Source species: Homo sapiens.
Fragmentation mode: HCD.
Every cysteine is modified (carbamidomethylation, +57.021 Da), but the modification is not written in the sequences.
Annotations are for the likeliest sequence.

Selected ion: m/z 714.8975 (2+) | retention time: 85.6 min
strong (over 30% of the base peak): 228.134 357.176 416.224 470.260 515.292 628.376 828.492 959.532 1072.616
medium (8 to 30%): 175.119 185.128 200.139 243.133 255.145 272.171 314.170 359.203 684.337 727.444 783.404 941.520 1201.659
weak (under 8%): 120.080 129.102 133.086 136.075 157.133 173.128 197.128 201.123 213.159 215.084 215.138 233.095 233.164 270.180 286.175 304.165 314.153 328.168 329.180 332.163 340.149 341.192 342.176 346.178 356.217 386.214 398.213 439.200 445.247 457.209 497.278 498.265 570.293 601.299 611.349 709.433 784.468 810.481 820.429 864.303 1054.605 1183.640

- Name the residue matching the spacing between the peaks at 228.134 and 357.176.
  That is a gap of 129.042, so it matches glutamate (E) (residue mass 129.043).

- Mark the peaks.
  y1 +R 175.119
y2 +P 272.171
y3 +S 359.203
y4 +G 416.224
y5 +V 515.292
y6 +L 628.376
y7 +V 727.444
y8 +T 828.492
y9 +M 959.532
y10 +L 1072.616
y11 +E 1201.659
b2 +[+43.0058]-AL 228.134
b3 +E 357.176
b4 +L 470.260
b5 +M 601.299
y2-NH3 255.145
y3-H2O 341.192
y3-NH3 342.176
y4-H2O 398.213
y5-H2O 497.278
y5-NH3 498.265
y6-NH3 611.349
y7-H2O 709.433
y8-H2O 810.481
y9-H2O 941.520
y10-H2O 1054.605
y11-H2O 1183.640
b6-H2O 684.337
b7-H2O 783.404
a2 200.139
a3 329.180
internal TV-CO 173.128
internal TV 201.123
internal VL 213.159
internal MT-H2O 215.084
internal LE-CO 215.138
internal MT 233.095
internal LE 243.133
internal LVG 270.180
internal MTV-H2O 314.153
internal LMT-H2O 328.168
internal MTV 332.163
internal LMT 346.178
internal LEL 356.217
internal LMTV 445.247

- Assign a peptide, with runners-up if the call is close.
  [+43.0058]-ALELMTVLVGSPR
Reliability: very high, 99%

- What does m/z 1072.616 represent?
  Ion: y10. m/z: 1072.616. Corresponds to the last 10 residues (LMTVLVGSPR), charge 1+.

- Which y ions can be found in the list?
  y1, y2, y3, y4, y5, y6, y7, y8, y9, y10 and y11.

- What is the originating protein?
  Galactokinase (GALK1, P51570), residues 56 to 68.

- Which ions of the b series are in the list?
  b2, b3, b4 and b5.